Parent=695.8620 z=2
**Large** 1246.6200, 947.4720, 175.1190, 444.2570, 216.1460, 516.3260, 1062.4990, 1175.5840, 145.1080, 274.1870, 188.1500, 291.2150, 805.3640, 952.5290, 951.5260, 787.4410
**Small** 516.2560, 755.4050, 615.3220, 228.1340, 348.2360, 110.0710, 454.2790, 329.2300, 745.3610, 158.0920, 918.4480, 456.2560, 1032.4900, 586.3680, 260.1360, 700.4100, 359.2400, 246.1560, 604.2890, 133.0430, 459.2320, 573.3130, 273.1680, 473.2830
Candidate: [+144.1021]-ALDC[+57.0215]SNLNLAR (confident, 99%)
PTMs: an iTRAQ 4-plex tag on the N-terminus and carbamidomethylation on C4
Calculated mass: 1389.7156 Da
Precursor error: -4.4 ppm
Bond coverage: 10 of 10
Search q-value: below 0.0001
Protein: RIB43A-like with coiled-coils protein 2 (Ribc2, Q9D4Q1)
Precursor neutral mass: 1389.709 Da
Order taken from the database: none
Peak identities: 133.0430 [imm. C(cam)], 145.1080 [cleaved tag], 158.0920 [y1-17], 175.1190 [y1], 188.1500 [a1], 216.1460 [b1], 228.1340 [NL internal], 246.1560 [y2], 329.2300 [b2], 359.2400 [y3], 444.2570 [b3], 456.2560 [y4-17], 473.2830 [y4], 586.3680 [y5], 604.2890 [b4], 700.4100 [y6], 787.4410 [y7], 805.3640 [b6], 918.4480 [b7], 947.4720 [y8], 1032.4900 [b8], 1062.4990 [y9], 1175.5840 [y10]

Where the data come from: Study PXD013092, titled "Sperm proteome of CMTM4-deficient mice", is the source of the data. Sampled organism(s): Mus musculus. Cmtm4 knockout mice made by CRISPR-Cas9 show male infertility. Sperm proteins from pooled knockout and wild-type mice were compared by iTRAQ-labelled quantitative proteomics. Experimental condition: material: sperm; itraq mix: Cmtm4 knockout and wild type. The protein sample was treated with trypsin for digestion. The experiment used Q Exactive as its mass spectrometer.